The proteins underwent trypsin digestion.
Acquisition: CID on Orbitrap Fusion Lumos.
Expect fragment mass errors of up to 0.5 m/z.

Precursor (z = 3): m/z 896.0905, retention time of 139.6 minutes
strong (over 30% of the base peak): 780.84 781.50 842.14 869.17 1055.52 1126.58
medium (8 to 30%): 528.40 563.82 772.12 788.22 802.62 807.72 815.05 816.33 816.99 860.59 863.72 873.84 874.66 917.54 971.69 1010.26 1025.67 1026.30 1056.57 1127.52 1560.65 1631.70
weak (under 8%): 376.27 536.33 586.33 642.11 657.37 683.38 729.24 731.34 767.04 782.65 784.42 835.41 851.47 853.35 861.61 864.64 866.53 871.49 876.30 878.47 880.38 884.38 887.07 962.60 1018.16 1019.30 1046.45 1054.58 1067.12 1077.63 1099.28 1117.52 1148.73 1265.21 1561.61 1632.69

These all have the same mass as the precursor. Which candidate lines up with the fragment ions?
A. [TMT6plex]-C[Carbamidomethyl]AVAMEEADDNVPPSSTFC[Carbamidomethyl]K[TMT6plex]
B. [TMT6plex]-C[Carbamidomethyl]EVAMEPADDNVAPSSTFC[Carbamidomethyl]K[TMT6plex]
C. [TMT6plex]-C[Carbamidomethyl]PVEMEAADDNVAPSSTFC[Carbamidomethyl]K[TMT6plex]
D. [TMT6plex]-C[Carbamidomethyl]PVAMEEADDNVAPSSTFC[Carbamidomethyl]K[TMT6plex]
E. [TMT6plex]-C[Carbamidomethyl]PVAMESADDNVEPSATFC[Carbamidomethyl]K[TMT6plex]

D, namely [TMT6plex]-C[Carbamidomethyl]PVAMEEADDNVAPSSTFC[Carbamidomethyl]K[TMT6plex]. Matched b and y ion counts: 10 for A, 15 for B, 15 for C, 18 for D and 10 for E.

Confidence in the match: confident, 99%
Assigned peaks:
376.27	y1
528.40	y7++
536.33	y2
563.82	y8++
586.33	b3
657.37	b4
683.38	y3
731.34	b11++
772.12	b12-H2O++
780.84	b12++
784.42	y4
816.33	b13++
853.35	y5-H2O
871.49	y5
917.54	b6
1046.45	b7
1055.52	y7
1056.57	y7 iso1
1067.12	b18-H2O++
1117.52	b8
1126.58	y8
1127.52	y8 iso1
1560.65	b12
1561.61	b12 iso1
1631.70	b13
1632.69	b13 iso1